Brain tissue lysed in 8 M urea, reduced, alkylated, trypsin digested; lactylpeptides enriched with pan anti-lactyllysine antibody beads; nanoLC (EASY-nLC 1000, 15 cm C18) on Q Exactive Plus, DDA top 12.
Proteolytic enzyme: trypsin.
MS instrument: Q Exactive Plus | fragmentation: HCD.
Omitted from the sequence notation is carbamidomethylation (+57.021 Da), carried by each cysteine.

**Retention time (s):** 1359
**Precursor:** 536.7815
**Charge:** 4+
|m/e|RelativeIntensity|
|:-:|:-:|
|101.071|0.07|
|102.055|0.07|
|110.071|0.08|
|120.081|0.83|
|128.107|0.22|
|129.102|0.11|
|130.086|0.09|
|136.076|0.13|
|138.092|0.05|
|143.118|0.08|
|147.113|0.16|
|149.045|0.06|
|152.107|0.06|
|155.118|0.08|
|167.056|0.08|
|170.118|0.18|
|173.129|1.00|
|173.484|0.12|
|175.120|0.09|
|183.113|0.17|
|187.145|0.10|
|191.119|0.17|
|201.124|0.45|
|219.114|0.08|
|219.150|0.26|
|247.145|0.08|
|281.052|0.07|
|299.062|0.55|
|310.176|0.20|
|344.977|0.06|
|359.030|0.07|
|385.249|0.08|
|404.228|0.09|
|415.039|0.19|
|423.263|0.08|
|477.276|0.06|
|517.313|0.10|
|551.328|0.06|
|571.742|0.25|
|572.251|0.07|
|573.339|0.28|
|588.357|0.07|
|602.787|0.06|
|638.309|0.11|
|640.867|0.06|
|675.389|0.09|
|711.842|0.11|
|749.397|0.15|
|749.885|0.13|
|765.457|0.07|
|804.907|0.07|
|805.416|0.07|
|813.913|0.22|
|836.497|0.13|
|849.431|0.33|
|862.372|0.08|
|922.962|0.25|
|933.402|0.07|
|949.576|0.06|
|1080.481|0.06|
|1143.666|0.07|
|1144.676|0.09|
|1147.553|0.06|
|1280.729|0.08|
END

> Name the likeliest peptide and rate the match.
1. VTVFAEGCHGHLAK(hib)QLYK [probable, 90%]

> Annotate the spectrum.
Imm-Q at 101.071 | Imm-E at 102.055 | Imm-H at 110.071 | Imm-F at 120.081 | y1-H2O at 129.102 | y1-NH3 at 130.086 | Imm-Y at 136.076 | y1 at 147.113 | a2 at 173.129 | b2-H2O at 183.113 | int FA-CO at 191.119 | b2 at 201.124 | int FA at 219.114 | int VF-CO at 219.150 | int VF at 247.145 | y2 at 310.176 | y3 at 423.263 | y4 at 551.328 | y10++ at 640.867 | y12++ at 749.397 | y5 at 765.457 | y13-H2O++ at 804.907 | y13-H2O++ M+1 at 805.416 | y13++ at 813.913 | y6 at 836.497 | y14++ at 849.431 | y15++ at 922.962 | y7 at 949.576 | y9 at 1143.666 | y9 M+1 at 1144.676 | y10 at 1280.729

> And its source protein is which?
Electron transfer flavoprotein-ubiquinone oxidoreductase, mitochondrial (Etfdh, Q921G7), residues 240 to 257.

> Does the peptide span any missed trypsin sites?
Missed cleavages: none.

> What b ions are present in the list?
b2.